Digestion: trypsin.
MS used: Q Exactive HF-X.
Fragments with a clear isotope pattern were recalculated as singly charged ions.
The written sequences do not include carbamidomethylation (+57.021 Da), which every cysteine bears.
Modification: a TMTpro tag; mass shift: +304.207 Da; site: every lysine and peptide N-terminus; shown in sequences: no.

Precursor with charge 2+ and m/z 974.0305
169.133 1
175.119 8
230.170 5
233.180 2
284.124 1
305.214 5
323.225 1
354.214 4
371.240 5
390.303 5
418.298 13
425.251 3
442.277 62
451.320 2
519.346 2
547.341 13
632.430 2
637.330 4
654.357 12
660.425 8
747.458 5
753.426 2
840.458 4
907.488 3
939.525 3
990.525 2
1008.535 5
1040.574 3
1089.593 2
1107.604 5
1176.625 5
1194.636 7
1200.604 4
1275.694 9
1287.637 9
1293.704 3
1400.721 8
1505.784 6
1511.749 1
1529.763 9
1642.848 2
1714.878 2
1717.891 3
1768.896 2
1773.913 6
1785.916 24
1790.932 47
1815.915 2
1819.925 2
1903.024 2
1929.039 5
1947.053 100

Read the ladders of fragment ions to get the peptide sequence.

The uncharged mass of the precursor at m/z 974.0305 (2+) is 1946.046 Da.

The y series goes from the C-terminus, and its starting value is water plus a proton (19.018):
y1 175.119: +156.101 = R
y3 371.240: +196.121 = a gap, perhaps P + V
y4 442.277: +71.037 = A
y6 654.357: +212.080 = a gap, perhaps D + P
y7 753.426: +99.069 = V
y8 840.458: +87.032 = S
y9 939.525: +99.067 = V
y10 1040.574: +101.049 = T
y11 1200.604: +160.030 = C(+57.02)
y12 1287.637: +87.033 = S
y13 1400.721: +113.084 = L/I
y14 1529.763: +129.042 = E
What is left from the last y ion to MH+: 417.29 = L/I with the terminal +304.21

Beginning at a proton (1.007), read the b ions from the N-terminus:
b1 418.298: +417.291 = L/I with the terminal +304.21
b2 547.341: +129.043 = E
b3 660.425: +113.084 = L/I
b4 747.458: +87.033 = S
b5 907.488: +160.030 = C(+57.02)
b6 1008.535: +101.047 = T
b7 1107.604: +99.069 = V
b8 1194.636: +87.032 = S
b9 1293.704: +99.068 = V
b11 1505.784: +212.080 = a gap, perhaps D + P

The steps fix LELSCTVSV{212.080}A{196.121}R, where a mass stands for residues that they leave open. Mass does not tell L from I, so L stands for either.

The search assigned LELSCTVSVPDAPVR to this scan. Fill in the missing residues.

The gap of 212.080 is PD, calculated 212.080.
The gap of 196.121 is PV, calculated 196.121.
Peptide mass: 1946.047 Da (calculated).

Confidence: 99%
Annotation: {"y1": 175.119, "int PDA": 284.124, "cleaved tag": 305.214, "y3-NH3": 354.214, "y3": 371.240, "a1": 390.303, "b1": 418.298, "y4-NH3": 425.251, "y4": 442.277, "a2": 519.346, "b2": 547.341, "a3": 632.430, "y6-NH3": 637.330, "y6": 654.357, "b3": 660.425, "b4": 747.458, "y7": 753.426, "y8": 840.458, "b5": 907.488, "y9": 939.525, "b6-H2O": 990.525, "b6": 1008.535, "y10": 1040.574, "b7-H2O": 1089.593, "b7": 1107.604, "b8-H2O": 1176.625, "b8": 1194.636, "y11": 1200.604, "b9-H2O": 1275.694, "y12": 1287.637, "b9": 1293.704, "y13": 1400.721, "b11": 1505.784, "y14-H2O": 1511.749, "y14": 1529.763, "precursor": 1947.053}